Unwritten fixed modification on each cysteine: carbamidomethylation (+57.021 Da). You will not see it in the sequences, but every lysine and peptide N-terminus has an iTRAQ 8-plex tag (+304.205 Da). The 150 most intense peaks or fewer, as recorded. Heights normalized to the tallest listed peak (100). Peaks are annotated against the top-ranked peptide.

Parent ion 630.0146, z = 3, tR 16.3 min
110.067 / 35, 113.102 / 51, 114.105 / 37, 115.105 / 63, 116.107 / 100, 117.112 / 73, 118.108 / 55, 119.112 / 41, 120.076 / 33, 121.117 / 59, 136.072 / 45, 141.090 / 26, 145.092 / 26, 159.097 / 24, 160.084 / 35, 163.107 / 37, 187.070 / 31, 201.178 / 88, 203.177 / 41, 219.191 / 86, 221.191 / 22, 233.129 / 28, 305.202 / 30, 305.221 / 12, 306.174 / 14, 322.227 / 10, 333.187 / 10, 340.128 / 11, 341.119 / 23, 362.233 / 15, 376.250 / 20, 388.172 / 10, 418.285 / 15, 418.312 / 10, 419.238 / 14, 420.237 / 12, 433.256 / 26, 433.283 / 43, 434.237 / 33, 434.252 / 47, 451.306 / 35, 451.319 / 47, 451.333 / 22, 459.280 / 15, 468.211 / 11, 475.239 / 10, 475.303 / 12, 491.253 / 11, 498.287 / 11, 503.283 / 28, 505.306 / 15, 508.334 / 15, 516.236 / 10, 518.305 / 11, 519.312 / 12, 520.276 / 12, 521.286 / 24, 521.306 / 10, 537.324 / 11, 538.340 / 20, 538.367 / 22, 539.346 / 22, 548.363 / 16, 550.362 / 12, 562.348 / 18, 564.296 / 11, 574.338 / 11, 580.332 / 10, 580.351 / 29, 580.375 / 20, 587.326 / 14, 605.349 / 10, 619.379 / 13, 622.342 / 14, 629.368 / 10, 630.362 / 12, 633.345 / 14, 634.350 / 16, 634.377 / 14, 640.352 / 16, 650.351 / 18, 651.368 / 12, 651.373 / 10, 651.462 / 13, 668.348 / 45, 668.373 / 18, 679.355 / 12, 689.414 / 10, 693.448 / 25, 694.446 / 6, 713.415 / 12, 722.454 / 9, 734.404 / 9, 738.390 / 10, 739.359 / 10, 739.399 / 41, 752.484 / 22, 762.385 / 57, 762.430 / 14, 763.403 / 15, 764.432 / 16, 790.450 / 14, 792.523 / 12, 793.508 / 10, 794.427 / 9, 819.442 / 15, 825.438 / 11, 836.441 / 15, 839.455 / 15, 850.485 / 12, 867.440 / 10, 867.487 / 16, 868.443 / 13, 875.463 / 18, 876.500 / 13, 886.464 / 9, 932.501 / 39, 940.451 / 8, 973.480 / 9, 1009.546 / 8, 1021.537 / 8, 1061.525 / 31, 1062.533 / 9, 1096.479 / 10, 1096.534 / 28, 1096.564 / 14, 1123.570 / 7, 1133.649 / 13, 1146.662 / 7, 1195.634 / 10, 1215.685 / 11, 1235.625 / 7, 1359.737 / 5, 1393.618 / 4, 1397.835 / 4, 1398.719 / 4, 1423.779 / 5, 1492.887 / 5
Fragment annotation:
| m/z | ion |
|---|---|
| 451.319 | y1 |
| 580.351 | y2 |
| 693.448 | y3 |
| 792.523 | y4 |
| 434.252 | b1 |
| 521.286 | b2 |
| 668.348 | b3 |
| 739.399 | b4 |
| 867.440 | b5 |
| 1096.534 | b7 |
| 562.348 | y2-H2O |
| 503.283 | b2-H2O |
| 650.351 | b3-H2O |
| 640.352 | a3 |
| 839.455 | a5 |
| 113.102 | reporter |
| 114.105 | reporter |
| 115.105 | reporter |
| 116.107 | reporter |
| 117.112 | reporter |
| 118.108 | reporter |
| 119.112 | reporter |
| 121.117 | reporter |
| 694.446 | y3 M+1 |
Peptide call: ESFAQNDVIEK
Probability: 99%
Other contenders: none found
Formula: C69[13C]14H134N20[15N]2O27
Error: +1.1 ppm
Explained intensity: 31%
Cleavages seen: 9 of 10
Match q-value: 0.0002
Protein match: MINDY deubiquitinase domain-containing protein (Ahy_B05g079158, A0A444Z918)
Location: 376-386
Species: Arachis hypogaea
Order not fixed by the main ion series: N6-D7

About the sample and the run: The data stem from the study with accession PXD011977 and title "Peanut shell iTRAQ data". The specimen is from Arachis hypogaea. Experimental condition: run type: fraction series; material: shell; extract: high-pH reversed-phase peptide fraction; itraq channels: mixed treatment conditions. Protease: trypsin. MS instrument: TripleTOF 5600.